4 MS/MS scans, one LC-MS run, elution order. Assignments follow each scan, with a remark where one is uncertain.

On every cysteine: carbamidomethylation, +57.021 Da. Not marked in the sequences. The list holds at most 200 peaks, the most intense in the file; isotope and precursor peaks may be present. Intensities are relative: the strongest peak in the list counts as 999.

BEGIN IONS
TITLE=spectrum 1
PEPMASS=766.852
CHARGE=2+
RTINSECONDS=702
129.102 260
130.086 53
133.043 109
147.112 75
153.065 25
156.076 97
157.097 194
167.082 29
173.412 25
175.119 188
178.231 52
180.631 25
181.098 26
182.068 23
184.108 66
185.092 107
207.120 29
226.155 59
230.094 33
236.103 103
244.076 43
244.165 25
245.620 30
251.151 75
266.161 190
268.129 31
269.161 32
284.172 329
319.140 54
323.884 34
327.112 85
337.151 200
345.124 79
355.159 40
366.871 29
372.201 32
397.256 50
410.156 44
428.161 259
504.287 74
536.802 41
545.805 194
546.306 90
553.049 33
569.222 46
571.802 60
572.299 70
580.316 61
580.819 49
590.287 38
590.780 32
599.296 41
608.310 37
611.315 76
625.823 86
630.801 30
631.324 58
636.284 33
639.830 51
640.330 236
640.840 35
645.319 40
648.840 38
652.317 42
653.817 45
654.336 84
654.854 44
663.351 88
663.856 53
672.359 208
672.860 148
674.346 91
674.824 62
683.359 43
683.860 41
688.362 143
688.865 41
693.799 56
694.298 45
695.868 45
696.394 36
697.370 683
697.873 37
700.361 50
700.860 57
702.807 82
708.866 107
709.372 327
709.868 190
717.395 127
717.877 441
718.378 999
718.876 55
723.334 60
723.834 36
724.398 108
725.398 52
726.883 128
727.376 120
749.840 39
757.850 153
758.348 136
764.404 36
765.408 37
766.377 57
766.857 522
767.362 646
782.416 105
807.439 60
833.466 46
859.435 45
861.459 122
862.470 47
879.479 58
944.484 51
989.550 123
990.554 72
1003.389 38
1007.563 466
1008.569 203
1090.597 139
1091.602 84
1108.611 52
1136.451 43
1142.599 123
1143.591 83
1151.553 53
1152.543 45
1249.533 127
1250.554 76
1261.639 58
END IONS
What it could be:
#1 SPCT[Phospho]PKEQQLHK (prob. 99%)
Monoisotopic mass: 1531.6854 Da
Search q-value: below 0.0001
Source protein: Microtubule-associated protein 1A (Map1a, Q9QYR6)
Organism: Mus musculus
Neutral mass: 1531.689 Da
Annotation: 129.10 y1-H2O+, 130.09 y1-NH3+, 133.04 immonium C(cam), 147.11 y1+, 157.10 a2+, 167.08 b2-H2O+, 185.09 b2+, 266.16 y2-H2O+, 284.17 y2+, 327.11 b3-H2O+, 345.12 b3+, 397.26 y3+, 428.16 b4-H3PO4+, 504.29 y8++, 545.81 y9-H3PO4++, 546.31 y9-H3PO4++ 13C, 611.32 PKEQQ internal, 625.82 y10-H3PO4++, 674.35 y11-H3PO4++, 693.80 b11++, 694.30 b11++ 13C, 723.33 y11++, 723.83 y11++ 13C, 724.40 PKEQQL internal, 725.40 PKEQQL internal 13C, 757.85 precursor-H2O++, 758.35 precursor-H2O++ 13C, 764.40 y6-H2O+, 782.42 y6+, 989.55 y8-H2O+, 990.55 y8-H2O+ 13C, 1007.56 y8+, 1008.57 y8+ 13C, 1090.60 y9-H3PO4+, 1091.60 y9-H3PO4+ 13C, 1136.45 b9+, 1151.55 b10-H3PO4+, 1249.53 b10+

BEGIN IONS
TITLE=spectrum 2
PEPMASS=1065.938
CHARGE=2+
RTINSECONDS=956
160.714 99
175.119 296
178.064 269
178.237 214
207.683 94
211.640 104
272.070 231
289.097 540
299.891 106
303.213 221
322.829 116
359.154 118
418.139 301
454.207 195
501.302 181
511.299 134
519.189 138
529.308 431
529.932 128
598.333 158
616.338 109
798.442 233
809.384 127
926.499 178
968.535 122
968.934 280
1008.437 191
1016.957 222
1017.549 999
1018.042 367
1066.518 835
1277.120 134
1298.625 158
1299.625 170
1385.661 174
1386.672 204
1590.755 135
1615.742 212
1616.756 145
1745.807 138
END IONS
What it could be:
#1 CQETESNEEQSIS[Phospho]PEKR (prob. 75%)
#2 CQETESNEEQS[Phospho]ISPEKR (prob. 25%)
Source protein: A-kinase anchor protein 12 (Akap12, Q9WTQ5)
Organism: Mus musculus
Neutral mass: 2129.861 Da
Annotation (top candidate): 175.12 y1+, 272.07 b2-NH3+, 289.10 b2+, 303.21 y2+, 359.15 QET internal, 418.14 b3+, 511.30 y4-H2O+, 519.19 b4+, 529.31 y4+, 598.33 y5-H3PO4+, 798.44 y7-H3PO4+, 809.38 y6+, 926.50 y8-H3PO4+, 1298.63 y11-H3PO4+, 1299.63 y11-H3PO4+ 13C, 1385.66 y12-H3PO4+, 1386.67 y12-H3PO4+ 13C, 1615.74 y14-H3PO4+, 1616.76 y14-H3PO4+ 13C

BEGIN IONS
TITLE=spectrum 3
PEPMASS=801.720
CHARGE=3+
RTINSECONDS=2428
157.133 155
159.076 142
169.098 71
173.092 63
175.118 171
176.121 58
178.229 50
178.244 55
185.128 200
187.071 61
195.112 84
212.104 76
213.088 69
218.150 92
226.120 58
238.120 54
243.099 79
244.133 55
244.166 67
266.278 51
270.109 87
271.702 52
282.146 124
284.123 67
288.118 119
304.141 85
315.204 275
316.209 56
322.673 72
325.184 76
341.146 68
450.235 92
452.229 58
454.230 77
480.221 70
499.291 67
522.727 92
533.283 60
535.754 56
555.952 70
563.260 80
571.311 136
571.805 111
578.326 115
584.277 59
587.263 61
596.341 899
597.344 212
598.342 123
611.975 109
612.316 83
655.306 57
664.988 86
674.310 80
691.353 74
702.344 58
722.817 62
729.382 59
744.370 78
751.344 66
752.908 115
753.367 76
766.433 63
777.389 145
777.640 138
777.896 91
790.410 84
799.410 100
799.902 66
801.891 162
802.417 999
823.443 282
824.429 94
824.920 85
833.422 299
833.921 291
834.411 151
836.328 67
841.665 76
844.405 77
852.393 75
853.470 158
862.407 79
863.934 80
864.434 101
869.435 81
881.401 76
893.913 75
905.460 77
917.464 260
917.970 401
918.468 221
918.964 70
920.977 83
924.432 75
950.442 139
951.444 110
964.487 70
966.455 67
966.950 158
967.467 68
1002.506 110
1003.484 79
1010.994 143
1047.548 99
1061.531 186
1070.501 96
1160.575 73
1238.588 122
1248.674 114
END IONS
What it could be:
#1 LATGEPAS[Phospho]PHDSLGHSGLPPSPAK (prob. 65%)
#2 LATGEPASPHDS[Phospho]LGHSGLPPSPAK (prob. 20%)
Source protein: Voltage-dependent P/Q-type calcium channel subunit alpha-1A (Cacna1a, P97445)
Organism: Mus musculus
Neutral mass: 2402.138 Da
Annotation (top candidate): 157.13 a2+, 185.13 b2+, 218.15 y2+, 270.11 TGE-H2O internal, 282.15 PPS internal, 284.12 GEP internal, 288.12 TGE internal, 315.20 y3+, 316.21 y3+ 13C, 325.18 b4-H2O+, 450.24 PPSPA internal, 454.23 b5-H2O+, 499.29 y5+, 578.33 y6-H2O+, 596.34 y6+, 597.34 y6+ 13C, 598.34 y6+ 13C2, 766.43 y8+, 790.41 y16-NH3++, 833.42 y17-H3PO4++, 833.92 y17-H3PO4++ 13C, 853.47 y9+, 917.46 y19-H3PO4++, 917.97 y19-H3PO4++ 13C, 918.47 y19-H3PO4++ 13C2, 918.96 y19-H3PO4++ 13C3, 966.46 y19++, 1047.55 y11+

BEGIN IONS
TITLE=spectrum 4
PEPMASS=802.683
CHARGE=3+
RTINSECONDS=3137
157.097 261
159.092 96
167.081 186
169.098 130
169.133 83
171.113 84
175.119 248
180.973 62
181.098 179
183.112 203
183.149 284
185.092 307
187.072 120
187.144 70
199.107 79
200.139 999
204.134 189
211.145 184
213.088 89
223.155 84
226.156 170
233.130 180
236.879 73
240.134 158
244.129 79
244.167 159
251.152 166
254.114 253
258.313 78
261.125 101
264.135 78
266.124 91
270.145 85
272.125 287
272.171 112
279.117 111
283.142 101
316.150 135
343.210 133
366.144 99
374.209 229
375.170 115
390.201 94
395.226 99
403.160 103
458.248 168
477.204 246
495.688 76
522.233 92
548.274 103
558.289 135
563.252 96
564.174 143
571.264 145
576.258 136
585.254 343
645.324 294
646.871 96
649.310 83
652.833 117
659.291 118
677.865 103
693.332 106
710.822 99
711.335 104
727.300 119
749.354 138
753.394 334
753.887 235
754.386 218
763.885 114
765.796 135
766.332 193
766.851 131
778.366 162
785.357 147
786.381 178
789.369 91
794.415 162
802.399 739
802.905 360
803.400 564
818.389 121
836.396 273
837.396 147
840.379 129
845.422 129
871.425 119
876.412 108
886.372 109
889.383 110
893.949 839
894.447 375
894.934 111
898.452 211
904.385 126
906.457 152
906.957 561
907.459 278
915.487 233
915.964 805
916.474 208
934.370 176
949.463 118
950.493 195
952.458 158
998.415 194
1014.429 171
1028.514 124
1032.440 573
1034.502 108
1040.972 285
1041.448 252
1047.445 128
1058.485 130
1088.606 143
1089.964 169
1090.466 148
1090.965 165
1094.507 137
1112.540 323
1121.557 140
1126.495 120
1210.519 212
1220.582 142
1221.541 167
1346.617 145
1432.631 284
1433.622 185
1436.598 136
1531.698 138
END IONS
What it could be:
#1 NLPSSMFVSSDDASRS[Phospho]PASGEGK (prob. 75%)
#2 NLPSSMFVSSDDAS[Phospho]RSPASGEGK (prob. 15%)
Source protein: Lariat debranching enzyme (Dbr1, Q923B1)
Organism: Mus musculus
Neutral mass: 2405.027 Da
Annotation (top candidate): 200.14 a2+, 204.13 y2+, 254.11 PSS-H2O internal, 266.12 y6-NH3++, 272.13 PSS internal, 316.15 y3-NH3+, 390.20 y4+, 548.27 y6+, 645.32 y7+, 649.31 PSSMFV internal, 765.80 y15++, 876.41 b8+, 1028.51 y11-H3PO4+, 1032.44 y20-H2O++, 1040.97 y21-H3PO4++, 1041.45 y20++, 1089.96 y21++, 1090.47 y21++ 13C, 1090.97 y21++ 13C2, 1126.50 y11+, 1432.63 y15-H3PO4+, 1531.70 y16-H3PO4+

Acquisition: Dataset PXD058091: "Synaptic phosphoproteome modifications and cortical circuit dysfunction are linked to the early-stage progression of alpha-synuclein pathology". Origin (species): Mus musculus. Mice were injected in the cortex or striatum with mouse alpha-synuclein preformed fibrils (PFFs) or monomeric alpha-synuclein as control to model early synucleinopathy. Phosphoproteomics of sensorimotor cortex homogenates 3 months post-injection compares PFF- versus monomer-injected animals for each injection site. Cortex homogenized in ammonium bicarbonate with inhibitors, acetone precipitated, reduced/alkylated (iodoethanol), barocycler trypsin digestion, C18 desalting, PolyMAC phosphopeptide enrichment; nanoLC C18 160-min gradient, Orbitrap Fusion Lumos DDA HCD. Proteins were digested with trypsin. Spectra from Orbitrap Fusion Lumos, fragmentation method HCD.